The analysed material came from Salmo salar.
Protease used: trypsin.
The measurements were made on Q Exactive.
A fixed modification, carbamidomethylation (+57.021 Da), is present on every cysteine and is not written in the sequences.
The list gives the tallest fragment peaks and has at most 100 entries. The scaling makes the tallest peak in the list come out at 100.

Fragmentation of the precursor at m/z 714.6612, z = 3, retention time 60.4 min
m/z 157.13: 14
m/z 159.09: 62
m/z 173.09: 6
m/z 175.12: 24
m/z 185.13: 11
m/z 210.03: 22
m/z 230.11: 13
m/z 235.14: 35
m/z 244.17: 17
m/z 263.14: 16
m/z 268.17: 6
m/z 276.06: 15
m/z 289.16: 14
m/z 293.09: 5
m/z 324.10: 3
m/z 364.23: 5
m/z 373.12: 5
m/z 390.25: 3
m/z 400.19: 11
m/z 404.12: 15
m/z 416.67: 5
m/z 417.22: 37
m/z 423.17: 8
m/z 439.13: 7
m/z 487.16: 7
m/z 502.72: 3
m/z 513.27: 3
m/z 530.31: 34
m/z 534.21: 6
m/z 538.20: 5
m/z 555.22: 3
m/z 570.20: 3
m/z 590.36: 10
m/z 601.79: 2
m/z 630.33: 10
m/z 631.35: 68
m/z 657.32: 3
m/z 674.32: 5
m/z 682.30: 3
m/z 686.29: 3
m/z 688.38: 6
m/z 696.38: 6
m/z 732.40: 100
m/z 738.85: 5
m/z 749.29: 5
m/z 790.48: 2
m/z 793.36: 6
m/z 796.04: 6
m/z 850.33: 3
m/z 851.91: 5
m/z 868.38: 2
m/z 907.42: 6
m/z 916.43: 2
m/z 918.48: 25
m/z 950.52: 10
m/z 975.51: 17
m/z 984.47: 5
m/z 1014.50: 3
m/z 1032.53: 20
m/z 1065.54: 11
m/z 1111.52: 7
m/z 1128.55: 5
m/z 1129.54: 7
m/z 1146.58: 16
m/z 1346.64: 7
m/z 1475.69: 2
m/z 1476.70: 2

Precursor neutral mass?
Neutral mass: 2140.962 Da; formula: (m/z − 1.00728) × 3.

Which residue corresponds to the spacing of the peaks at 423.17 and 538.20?
The gap equals 115.03 and corresponds to aspartate (D), which has a residue mass of 115.03.

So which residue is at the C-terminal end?
R, that is, arginine.

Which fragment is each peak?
[(175.12, "y1"), (289.16, "y2"), (417.22, "y3"), (530.31, "y4"), (631.35, "y5"), (732.40, "y6"), (918.48, "y7"), (975.51, "y8"), (1032.53, "y9"), (1146.58, "y10"), (1476.70, "y13"), (263.14, "b2"), (423.17, "b3"), (538.20, "b4"), (400.19, "y3-NH3"), (513.27, "y4-NH3"), (1014.50, "y9-H2O"), (1128.55, "y10-H2O"), (1129.54, "y10-NH3"), (749.29, "b6-H2O"), (850.33, "b7-H2O"), (235.14, "a2"), (230.11, "internal-QT"), (276.06, "internal-CD"), (324.10, "internal-YC"), (404.12, "internal-CDQ"), (439.13, "internal-YCD"), (159.09, "immonium W")]

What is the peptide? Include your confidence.
VYCDQTTQNGGWTTIQNR, very strong

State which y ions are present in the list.
y1, y2, y3, y4, y5, y6, y7, y8, y9, y10 and y13.

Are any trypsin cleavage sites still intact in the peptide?
No, none.